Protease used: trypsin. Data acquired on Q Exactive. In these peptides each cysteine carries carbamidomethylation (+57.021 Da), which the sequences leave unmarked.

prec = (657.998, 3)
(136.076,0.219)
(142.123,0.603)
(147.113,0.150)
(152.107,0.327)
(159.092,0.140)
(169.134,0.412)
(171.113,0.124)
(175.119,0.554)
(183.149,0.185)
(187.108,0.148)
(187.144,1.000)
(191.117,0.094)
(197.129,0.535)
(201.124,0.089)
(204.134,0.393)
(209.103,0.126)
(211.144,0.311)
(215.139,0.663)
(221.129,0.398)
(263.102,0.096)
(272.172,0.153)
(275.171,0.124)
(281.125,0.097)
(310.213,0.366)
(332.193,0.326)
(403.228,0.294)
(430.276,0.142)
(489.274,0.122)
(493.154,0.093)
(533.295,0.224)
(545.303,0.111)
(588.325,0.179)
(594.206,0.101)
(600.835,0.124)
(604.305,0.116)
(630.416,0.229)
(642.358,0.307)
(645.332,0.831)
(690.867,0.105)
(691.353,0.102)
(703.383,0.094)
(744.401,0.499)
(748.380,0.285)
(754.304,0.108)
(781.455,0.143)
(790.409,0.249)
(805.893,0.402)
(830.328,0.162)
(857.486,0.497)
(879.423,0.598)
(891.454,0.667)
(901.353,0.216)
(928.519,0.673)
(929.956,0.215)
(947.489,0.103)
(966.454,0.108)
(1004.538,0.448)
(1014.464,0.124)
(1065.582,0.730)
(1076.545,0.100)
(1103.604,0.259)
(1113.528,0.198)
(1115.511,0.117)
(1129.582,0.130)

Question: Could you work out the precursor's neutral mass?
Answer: (m/z − 1.00728) × 3 = 1970.972 Da.

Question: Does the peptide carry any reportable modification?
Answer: The answer is no.

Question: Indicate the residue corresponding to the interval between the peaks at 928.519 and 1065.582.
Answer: Subtraction gives 137.063, which matches the residue mass of histidine (H) (137.059).

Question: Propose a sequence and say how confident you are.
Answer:
1. LTFDDDTVHALVGGQAGAGK | 0.99

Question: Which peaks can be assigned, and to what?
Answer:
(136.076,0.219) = ?
(142.123,0.603) = ?
(147.113,0.150) = y1
(152.107,0.327) = ?
(159.092,0.140) = ?
(169.134,0.412) = ?
(171.113,0.124) = ?
(175.119,0.554) = ?
(183.149,0.185) = ?
(187.108,0.148) = y2-NH3
(187.144,1.000) = a2
(191.117,0.094) = ?
(197.129,0.535) = b2-H2O
(201.124,0.089) = int(TV)
(204.134,0.393) = y2
(209.103,0.126) = int(HA)
(211.144,0.311) = ?
(215.139,0.663) = b2
(221.129,0.398) = ?
(263.102,0.096) = int(FD)
(272.172,0.153) = ?
(275.171,0.124) = y3
(281.125,0.097) = ?
(310.213,0.366) = ?
(332.193,0.326) = y4
(403.228,0.294) = y5
(430.276,0.142) = ?
(489.274,0.122) = ?
(493.154,0.093) = int(FDDD)
(533.295,0.224) = y12^2+
(545.303,0.111) = ?
(588.325,0.179) = ?
(594.206,0.101) = ?
(600.835,0.124) = ?
(604.305,0.116) = ?
(630.416,0.229) = ?
(642.358,0.307) = ?
(645.332,0.831) = y8
(690.867,0.105) = y15^2+
(691.353,0.102) = ?
(703.383,0.094) = ?
(744.401,0.499) = y9
(748.380,0.285) = y16^2+
(754.304,0.108) = ?
(781.455,0.143) = ?
(790.409,0.249) = ?
(805.893,0.402) = y17^2+
(830.328,0.162) = ?
(857.486,0.497) = y10
(879.423,0.598) = y18^2+
(891.454,0.667) = ?
(901.353,0.216) = ?
(928.519,0.673) = y11
(929.956,0.215) = y19^2+
(947.489,0.103) = ?
(966.454,0.108) = ?
(1004.538,0.448) = ?
(1014.464,0.124) = ?
(1065.582,0.730) = y12
(1076.545,0.100) = ?
(1103.604,0.259) = ?
(1113.528,0.198) = ?
(1115.511,0.117) = b10
(1129.582,0.130) = ?